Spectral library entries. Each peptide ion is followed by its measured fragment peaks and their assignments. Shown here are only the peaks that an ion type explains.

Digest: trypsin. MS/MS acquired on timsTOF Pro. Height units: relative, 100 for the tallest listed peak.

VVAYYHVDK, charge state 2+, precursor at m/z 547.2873
361.209 18 y3
400.195 22 internal YHV
412.696 13 y6++
464.194 17 internal YYH
498.264 65 y4
515.223 6 internal YHVD
535.226 85 internal AYYH
563.261 26 internal YYHV
643.316 16 y5-H2O
661.329 79 y5
733.370 26 b6
806.372 10 y6-H2O
824.393 34 y6
877.420 14 y7-H2O
895.431 100 y7
994.500 28 y8
Reliability: 0.99